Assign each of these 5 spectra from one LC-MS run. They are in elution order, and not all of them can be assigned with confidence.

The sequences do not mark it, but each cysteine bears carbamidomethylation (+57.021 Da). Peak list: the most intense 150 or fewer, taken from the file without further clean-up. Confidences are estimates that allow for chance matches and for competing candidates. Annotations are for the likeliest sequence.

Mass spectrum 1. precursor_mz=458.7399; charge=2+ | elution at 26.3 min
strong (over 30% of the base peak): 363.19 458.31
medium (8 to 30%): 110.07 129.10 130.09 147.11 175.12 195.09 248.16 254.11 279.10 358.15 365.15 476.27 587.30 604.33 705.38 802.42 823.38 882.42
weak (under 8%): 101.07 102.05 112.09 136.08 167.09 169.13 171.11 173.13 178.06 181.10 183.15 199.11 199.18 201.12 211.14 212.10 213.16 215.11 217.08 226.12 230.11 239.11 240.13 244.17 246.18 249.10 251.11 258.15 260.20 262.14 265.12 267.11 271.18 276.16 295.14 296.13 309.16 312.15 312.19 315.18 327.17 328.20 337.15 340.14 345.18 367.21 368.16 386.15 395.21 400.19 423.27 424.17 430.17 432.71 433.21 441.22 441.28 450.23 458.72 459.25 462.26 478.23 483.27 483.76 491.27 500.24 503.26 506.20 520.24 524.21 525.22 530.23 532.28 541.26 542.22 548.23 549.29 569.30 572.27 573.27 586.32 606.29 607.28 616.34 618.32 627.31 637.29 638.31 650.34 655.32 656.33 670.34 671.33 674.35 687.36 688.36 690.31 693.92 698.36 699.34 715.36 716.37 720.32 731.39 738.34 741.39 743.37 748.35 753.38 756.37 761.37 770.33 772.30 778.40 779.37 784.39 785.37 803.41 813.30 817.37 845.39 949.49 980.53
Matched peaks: 101.07 (Imm-Q), 102.05 (Imm-E), 129.10 (y1-H2O), 130.09 (y1-NH3), 147.11 (y1), 212.10 (b2), 260.20 (y2), 295.14 (b3-H2O), 296.13 (b3-NH3), 309.16 (int(PTQ-H2O)), 327.17 (int(PTQ)), 450.23 (p-NH3^2), 476.27 (y4), 586.32 (y5-H2O), 587.30 (y5-NH3), 604.33 (y5), 656.33 (int(PTQSEL)), 705.38 (y6)
Suggested sequence: NPTQSELK - weak, 50%; NPQTSELK - very weak, 20%
These differ by one swap of neighbours.

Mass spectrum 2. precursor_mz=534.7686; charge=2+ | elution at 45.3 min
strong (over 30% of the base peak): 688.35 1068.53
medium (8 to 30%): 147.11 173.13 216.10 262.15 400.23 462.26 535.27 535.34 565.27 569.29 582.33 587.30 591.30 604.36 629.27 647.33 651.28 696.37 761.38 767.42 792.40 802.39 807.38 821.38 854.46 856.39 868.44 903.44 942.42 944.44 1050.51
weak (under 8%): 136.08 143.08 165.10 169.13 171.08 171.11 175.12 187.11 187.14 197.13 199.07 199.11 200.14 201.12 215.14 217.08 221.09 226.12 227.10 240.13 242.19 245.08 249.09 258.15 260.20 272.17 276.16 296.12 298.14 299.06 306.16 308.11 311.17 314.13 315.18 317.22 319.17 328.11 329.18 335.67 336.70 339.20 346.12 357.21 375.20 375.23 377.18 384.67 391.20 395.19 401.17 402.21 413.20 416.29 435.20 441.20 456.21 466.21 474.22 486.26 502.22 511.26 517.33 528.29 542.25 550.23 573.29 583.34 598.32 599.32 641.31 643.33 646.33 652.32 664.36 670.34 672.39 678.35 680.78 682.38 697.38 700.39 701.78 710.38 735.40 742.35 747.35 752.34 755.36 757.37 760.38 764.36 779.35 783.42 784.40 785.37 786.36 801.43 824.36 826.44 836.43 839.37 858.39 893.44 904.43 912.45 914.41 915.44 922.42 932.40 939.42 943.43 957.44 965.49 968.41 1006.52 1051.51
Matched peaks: nothing assigned
Suggested sequence: none found

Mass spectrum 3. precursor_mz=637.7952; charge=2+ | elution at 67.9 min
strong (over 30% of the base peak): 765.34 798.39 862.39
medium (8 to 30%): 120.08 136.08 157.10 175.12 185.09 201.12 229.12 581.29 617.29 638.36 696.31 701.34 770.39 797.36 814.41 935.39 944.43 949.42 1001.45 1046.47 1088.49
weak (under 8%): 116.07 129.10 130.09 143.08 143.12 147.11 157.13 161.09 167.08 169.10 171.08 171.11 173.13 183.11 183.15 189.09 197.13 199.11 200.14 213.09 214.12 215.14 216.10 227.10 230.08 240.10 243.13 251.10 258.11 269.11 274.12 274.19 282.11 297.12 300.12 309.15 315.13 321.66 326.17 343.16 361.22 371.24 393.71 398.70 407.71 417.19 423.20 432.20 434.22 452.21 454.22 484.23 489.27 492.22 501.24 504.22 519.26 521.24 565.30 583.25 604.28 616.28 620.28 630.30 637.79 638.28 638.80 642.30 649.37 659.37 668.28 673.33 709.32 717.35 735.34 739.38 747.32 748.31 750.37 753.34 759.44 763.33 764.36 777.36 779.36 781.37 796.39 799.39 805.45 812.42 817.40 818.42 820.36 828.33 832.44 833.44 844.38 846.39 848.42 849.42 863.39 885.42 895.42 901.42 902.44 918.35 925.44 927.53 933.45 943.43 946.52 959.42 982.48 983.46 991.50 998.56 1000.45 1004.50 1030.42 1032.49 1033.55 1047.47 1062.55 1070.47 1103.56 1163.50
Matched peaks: nothing assigned
Suggested sequence: no reliable match
A peptide near this m/z would explain some peaks: STSGFTDFCVR/2 at m/z 638.79, with 175.12 (y1), 189.09 (b2), 274.19 (y2), 434.22 (y3), 581.29 (y4), 696.31 (y5), 797.36 (y6), 944.43 (y7), 1001.45 (y8), 1088.49 (y9)

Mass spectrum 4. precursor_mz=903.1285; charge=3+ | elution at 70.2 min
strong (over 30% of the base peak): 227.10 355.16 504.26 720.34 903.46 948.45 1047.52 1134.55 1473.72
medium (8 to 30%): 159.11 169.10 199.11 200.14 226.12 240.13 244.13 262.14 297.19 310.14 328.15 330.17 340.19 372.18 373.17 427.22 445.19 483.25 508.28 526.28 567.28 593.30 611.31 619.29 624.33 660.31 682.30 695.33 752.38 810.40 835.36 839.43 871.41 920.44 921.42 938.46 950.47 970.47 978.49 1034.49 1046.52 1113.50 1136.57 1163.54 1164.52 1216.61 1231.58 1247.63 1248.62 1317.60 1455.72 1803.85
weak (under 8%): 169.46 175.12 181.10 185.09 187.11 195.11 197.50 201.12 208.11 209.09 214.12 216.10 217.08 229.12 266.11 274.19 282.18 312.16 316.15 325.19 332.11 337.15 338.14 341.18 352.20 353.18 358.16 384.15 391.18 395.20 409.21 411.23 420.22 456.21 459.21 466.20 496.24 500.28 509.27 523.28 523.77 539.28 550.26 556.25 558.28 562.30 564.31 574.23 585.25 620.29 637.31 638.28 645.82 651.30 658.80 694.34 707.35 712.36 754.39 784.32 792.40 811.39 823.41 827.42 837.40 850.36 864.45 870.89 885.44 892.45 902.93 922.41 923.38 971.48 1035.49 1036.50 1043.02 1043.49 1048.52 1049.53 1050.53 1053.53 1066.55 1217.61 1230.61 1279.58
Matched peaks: nothing assigned
Suggested sequence: no peptide assigned

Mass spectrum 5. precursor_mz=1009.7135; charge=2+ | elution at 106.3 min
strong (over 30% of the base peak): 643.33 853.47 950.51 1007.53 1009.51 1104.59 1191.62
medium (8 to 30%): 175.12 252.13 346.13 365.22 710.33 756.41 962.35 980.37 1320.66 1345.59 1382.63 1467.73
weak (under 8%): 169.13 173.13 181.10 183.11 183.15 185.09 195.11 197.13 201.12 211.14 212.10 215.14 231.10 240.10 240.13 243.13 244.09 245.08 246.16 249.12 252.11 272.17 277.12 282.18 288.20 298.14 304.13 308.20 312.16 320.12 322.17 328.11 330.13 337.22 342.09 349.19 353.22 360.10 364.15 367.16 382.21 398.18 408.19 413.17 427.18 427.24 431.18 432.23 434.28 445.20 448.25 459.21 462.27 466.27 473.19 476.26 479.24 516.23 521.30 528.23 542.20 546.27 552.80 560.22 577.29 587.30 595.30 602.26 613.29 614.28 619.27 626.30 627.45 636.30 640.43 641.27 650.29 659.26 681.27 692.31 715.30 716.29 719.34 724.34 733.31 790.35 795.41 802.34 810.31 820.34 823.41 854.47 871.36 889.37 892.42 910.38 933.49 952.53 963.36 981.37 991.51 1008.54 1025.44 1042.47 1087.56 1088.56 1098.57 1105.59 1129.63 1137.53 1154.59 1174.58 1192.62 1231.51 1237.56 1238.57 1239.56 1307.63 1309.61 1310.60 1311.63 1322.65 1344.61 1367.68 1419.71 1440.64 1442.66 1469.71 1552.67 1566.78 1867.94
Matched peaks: nothing assigned
Suggested sequence: not identified

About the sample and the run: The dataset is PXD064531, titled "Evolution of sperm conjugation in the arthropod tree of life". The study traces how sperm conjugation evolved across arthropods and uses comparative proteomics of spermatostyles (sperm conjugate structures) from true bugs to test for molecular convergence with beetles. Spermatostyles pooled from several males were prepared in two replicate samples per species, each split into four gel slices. Experimental condition: organism: Cuerna striata; material: spermatostyles (pooled from several males); extract: SDS-PAGE gel slice, in-gel tryptic digest; fraction: gel slice 2. Digestion enzyme: trypsin. Measurements were performed with Orbitrap Fusion Lumos as the instrument.